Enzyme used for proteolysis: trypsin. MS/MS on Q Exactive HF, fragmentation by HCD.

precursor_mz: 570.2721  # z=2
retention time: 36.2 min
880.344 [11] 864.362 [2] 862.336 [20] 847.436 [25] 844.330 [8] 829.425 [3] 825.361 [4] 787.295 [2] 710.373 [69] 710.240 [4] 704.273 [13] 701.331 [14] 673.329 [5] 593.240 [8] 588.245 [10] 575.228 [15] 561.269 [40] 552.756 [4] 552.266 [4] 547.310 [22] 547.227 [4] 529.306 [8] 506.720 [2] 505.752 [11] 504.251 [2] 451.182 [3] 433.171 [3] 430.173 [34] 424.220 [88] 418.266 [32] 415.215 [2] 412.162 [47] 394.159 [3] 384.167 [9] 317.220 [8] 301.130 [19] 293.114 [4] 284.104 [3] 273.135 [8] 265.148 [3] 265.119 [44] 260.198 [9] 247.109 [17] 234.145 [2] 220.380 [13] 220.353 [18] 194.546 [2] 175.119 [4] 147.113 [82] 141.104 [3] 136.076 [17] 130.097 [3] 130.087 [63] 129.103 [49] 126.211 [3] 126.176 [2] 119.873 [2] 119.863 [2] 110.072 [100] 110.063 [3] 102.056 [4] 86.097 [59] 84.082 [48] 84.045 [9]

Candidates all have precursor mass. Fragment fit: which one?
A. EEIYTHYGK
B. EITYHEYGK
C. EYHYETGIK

Candidate C, EYHYETGIK. Count of matched b and y ions: 3 for A, 2 for B and 13 for C.

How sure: 99%
Assigned peaks:
m/z 84.045: immonium E-H2O
m/z 84.082: immonium K-NH3
m/z 86.097: immonium L/I
m/z 102.056: a1
m/z 110.072: immonium H
m/z 129.103: y1-H2O
m/z 130.087: y1-NH3
m/z 136.076: immonium Y
m/z 147.113: y1
m/z 260.198: y2
m/z 265.119: a2
m/z 273.135: int(YH-CO)
m/z 293.114: b2
m/z 301.130: int(YH)
m/z 317.220: y3
m/z 394.159: int(YET)
m/z 415.215: y7-H2O 2+
m/z 418.266: y4
m/z 424.220: y7 2+
m/z 430.173: b3
m/z 451.182: int(YETG)
m/z 505.752: y8 2+
m/z 547.310: y5
m/z 561.269: precursor-H2O 2+
m/z 575.228: b4-H2O
m/z 593.240: b4
m/z 704.273: b5-H2O
m/z 710.373: y6
m/z 829.425: y7-H2O
m/z 847.436: y7
m/z 862.336: b7-H2O
m/z 880.344: b7